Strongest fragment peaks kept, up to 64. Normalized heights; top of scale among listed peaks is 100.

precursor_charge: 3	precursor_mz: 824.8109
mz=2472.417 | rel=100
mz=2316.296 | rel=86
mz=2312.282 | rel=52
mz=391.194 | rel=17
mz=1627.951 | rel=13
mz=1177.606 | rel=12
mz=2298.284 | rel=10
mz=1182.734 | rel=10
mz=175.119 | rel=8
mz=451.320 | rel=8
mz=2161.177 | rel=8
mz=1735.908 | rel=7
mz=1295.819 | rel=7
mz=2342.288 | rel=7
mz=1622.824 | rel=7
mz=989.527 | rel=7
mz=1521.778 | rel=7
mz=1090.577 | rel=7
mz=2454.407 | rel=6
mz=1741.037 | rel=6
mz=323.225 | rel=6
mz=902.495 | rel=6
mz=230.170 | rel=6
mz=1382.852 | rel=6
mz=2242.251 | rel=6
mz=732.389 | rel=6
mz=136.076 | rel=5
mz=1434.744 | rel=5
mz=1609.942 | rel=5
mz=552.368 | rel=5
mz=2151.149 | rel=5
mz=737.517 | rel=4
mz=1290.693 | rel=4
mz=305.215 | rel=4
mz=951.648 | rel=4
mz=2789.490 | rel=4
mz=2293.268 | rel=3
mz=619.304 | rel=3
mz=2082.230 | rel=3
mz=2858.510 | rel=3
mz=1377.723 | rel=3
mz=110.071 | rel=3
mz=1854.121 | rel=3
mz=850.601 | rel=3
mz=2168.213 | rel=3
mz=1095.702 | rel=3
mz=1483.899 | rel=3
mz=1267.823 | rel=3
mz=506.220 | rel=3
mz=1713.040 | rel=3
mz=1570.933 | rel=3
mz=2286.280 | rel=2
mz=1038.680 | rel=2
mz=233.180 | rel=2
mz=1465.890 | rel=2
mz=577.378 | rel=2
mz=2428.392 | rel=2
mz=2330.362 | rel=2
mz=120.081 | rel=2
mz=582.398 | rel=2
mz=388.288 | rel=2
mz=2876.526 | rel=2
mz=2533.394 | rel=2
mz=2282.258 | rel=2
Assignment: (+304.21)-K(+304.21)LTSGSLSTSGILLDSER, 99%
Modified residues: a TMTpro tag on the N-terminus and a TMTpro tag on K1
Theoretical neutral mass: 2471.4092 Da
Precursor error: +0.7 ppm
Explained intensity: 54%
Bonds covered: 16 of 17
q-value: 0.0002
Protein: DENN domain-containing protein 5A (Dennd5a, G3V7Q0)
Location: 831-848
Organism: Rattus norvegicus
Observed mass: 2471.411 Da
Labelled peaks:
precursor	2472.417
y3	391.194
b11	1627.951
y11	1177.606
b6	1182.734
y1	175.119
y17	1735.908
b7	1295.819
y16	1622.824
y9	989.527
y15	1521.778
y10	1090.577
b12	1741.037
y8	902.495
b8	1382.852
y6	732.389
y14	1434.744
b11-H2O	1609.942
b1	737.517
y12	1290.693
cleaved tag	305.215
b3	951.648
y5	619.304
b15	2082.230
y13	1377.723
b13	1854.121
b2	850.601
b5	1095.702
b9	1483.899
a7	1267.823
y4	506.220
a12	1713.040
b10	1570.933
b4	1038.680
b9-H2O	1465.890

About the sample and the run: Organism of origin: Rattus norvegicus. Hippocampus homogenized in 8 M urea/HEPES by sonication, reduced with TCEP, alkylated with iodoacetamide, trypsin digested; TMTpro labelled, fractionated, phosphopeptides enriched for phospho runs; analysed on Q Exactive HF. Sample conditions: material: hippocampus; time: young adult (8 weeks old at start); tmt mix: ethanol gavage and water gavage rats; fraction: 13. Digest: trypsin. Instrument | Q Exactive HF.